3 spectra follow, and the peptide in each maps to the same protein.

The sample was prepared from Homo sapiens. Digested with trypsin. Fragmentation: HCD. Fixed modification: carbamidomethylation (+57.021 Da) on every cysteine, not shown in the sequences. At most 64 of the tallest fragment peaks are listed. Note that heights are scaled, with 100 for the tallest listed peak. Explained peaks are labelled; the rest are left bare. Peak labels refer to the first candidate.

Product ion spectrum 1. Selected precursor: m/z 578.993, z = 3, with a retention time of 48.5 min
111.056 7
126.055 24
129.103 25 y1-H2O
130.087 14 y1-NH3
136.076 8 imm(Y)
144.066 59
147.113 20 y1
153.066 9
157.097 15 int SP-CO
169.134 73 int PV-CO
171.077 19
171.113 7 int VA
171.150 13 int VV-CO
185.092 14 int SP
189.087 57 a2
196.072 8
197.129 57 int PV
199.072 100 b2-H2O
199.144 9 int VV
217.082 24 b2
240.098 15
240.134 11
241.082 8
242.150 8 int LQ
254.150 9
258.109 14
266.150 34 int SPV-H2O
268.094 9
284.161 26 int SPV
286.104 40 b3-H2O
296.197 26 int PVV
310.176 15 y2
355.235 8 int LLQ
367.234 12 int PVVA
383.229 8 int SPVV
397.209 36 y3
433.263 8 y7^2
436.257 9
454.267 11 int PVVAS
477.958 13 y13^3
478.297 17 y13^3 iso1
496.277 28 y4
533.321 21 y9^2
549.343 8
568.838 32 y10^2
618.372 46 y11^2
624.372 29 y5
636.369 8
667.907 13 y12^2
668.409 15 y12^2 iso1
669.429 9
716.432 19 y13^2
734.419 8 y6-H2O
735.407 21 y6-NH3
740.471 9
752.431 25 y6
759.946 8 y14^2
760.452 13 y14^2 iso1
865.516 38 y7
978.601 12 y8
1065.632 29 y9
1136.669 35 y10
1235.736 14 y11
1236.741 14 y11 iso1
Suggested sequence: DTSPVVASLLQKVSYK, probability 99%

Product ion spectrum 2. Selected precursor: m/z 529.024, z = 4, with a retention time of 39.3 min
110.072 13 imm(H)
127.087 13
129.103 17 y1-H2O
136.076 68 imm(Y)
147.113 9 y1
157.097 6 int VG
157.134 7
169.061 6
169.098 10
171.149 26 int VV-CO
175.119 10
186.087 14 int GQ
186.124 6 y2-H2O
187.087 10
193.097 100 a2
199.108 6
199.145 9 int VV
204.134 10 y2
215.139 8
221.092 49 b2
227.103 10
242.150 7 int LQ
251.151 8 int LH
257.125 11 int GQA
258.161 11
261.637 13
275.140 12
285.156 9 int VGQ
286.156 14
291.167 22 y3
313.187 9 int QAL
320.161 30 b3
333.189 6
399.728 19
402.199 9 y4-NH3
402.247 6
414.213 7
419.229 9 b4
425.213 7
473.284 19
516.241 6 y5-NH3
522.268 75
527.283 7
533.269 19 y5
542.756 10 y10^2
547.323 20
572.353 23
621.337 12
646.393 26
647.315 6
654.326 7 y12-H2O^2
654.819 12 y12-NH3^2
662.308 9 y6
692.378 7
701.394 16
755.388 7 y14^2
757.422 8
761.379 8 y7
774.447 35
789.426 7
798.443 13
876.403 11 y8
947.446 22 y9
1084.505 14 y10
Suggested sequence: GYVVGQALQLHADVENQSGK, probability 99%

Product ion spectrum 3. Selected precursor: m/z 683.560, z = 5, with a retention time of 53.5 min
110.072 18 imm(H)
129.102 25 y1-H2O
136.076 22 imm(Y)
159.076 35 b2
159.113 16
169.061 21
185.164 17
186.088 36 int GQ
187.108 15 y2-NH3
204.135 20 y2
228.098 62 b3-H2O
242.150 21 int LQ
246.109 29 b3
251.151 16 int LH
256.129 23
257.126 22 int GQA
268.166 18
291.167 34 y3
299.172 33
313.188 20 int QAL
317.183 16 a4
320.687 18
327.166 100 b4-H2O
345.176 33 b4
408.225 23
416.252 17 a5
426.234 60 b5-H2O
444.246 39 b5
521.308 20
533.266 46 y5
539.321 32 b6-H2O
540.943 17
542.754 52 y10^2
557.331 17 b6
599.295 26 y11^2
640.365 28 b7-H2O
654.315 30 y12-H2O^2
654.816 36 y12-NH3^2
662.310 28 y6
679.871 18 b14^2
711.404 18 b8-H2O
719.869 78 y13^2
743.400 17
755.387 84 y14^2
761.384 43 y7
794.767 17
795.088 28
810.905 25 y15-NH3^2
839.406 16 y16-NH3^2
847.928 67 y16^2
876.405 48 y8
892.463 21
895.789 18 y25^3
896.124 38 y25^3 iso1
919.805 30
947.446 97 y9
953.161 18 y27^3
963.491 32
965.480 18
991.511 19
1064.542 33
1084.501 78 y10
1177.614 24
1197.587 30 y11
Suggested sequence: TGSVVLTASTDLRGYVVGQALQLHADVENQSGK, probability 99%

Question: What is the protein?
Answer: Arrestin domain-containing protein 1 (ARRDC1, Q8N5I2).

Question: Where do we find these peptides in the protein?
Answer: TGSVVLTASTDLRGYVVGQALQLHADVENQSGK (163-195), GYVVGQALQLHADVENQSGK (176-195), DTSPVVASLLQKVSYK (196-211).

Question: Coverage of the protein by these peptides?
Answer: Of 433 residues, they cover 49 (11%).